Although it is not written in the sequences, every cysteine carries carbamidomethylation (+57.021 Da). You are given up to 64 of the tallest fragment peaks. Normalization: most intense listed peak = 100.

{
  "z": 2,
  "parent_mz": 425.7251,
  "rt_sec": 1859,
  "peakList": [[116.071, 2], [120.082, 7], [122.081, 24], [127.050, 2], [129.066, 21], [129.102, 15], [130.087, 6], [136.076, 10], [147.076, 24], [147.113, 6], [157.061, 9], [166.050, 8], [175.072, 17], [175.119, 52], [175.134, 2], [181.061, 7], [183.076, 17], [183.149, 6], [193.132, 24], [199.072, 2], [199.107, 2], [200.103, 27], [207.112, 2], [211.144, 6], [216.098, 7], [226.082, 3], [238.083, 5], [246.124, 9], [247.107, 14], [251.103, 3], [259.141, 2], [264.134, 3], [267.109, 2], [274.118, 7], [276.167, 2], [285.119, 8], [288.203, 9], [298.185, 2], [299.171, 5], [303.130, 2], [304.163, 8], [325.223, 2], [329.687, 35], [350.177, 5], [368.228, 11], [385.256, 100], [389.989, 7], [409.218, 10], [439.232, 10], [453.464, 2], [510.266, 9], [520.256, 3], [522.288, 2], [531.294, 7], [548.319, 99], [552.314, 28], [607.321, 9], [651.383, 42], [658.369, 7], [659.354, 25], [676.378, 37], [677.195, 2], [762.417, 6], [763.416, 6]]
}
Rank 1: SSQYPLR
Estimated confidence: very high
PTMs: none
Formula: C37H59N11O12
Precursor error: +1.4 ppm
Share of listed intensity explained: 51%
Bonds covered: 6 of 6
Explained peaks:
136.076	immonium Y
147.076	a_2
157.061	b_2-H2O
175.072	b_2
175.119	y_1
183.149	internal-PL-CO
211.144	internal-PL
216.098	internal-SQ
285.119	b_3-H2O
288.203	y_2
303.130	b_3
368.228	y_3-NH3
385.256	y_3
531.294	y_4-NH3
548.319	y_4
659.354	y_5-NH3
676.378	y_5
763.416	y_6

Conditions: Sample: Homo sapiens. Digest: trypsin. Precursors were fragmented using HCD.